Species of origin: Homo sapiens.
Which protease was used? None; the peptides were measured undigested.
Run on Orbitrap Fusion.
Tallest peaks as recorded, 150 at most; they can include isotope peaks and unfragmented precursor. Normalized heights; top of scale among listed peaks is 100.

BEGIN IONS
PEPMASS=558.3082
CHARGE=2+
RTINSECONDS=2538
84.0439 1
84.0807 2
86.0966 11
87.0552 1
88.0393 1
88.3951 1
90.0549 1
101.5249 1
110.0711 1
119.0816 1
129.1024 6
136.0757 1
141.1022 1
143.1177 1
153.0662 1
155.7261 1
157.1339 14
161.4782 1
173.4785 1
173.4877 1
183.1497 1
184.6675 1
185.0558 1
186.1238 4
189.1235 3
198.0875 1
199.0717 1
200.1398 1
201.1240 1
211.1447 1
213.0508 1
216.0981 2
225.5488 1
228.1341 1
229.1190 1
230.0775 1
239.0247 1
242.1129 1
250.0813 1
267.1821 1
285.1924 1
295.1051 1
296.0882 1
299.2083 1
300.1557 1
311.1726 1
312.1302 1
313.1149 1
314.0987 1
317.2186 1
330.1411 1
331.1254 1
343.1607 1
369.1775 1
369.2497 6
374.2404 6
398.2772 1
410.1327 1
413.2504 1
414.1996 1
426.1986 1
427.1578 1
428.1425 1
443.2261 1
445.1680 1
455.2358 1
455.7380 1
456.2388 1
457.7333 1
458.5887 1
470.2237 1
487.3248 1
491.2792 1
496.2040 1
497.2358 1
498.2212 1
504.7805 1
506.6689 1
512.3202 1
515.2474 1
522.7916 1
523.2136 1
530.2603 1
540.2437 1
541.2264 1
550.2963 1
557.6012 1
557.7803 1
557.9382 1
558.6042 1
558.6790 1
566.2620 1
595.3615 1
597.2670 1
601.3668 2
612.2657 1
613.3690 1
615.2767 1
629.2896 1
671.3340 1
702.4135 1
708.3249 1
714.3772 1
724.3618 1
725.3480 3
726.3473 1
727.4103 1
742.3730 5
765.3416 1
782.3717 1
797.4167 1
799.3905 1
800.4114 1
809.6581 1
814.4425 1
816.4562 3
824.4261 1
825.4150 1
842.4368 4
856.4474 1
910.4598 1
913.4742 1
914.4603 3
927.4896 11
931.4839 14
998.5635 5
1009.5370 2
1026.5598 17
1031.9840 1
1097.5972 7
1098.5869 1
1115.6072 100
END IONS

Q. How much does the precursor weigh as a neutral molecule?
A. 1114.602 Da [(m/z − 1.00728) × 2].

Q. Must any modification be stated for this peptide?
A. Modifications to report: none.

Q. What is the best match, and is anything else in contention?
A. ALDNTNIGKVA 99%

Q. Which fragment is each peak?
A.
ion	m/z
imm K-NH3	84.0807
imm L/I	86.0966
imm N	87.0552
imm D	88.0393
y1	90.0549
a2	157.1339
int(GK)	186.1238
y2	189.1235
int(NT-H2O)	198.0875
int(NI-CO)	200.1398
int(LD-CO)	201.1240
int(NT)	216.0981
int(NI)	228.1341
int(LD)	229.1190
int(DN)	230.0775
int(GKV)	285.1924
y3-H2O	299.2083
b3	300.1557
int(NTN-H2O)	312.1302
int(DNT-H2O)	313.1149
y3	317.2186
int(NTN)	330.1411
int(DNT)	331.1254
int(LDN)	343.1607
y4	374.2404
int(IGKV)	398.2772
int(NIGK)	413.2504
b4	414.1996
int(NTNI)	443.2261
int(DNTN)	445.1680
y9-NH3 2+	457.7333
y5	487.3248
b5-H2O	497.2358
b5-NH3	498.2212
b10-H2O 2+	504.7805
b5	515.2474
y10 2+	522.7916
y6	601.3668
b6-NH3	612.2657
b6	629.2896
y7	702.4135
a7	714.3772
b7-H2O	724.3618
b7-NH3	725.3480
b7-NH3 iso1	726.3473
b7	742.3730
b8-NH3	782.3717
b8	799.3905
y8	816.4562
b9-NH3	910.4598
y9-H2O	913.4742
y9-NH3	914.4603
b9	927.4896
y9	931.4839
a10	998.5635
b10-NH3	1009.5370
b10	1026.5598
prec	1115.6072

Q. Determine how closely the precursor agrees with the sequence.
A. m/z (calc) = 558.3064; error = +3.2 ppm.

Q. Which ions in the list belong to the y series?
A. y1, y2, y3, y4, y5, y6, y7, y8, y9 and y10.

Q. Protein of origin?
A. Structural maintenance of chromosomes protein 1A (SMC1A, Q14683), residues 1161 to 1171.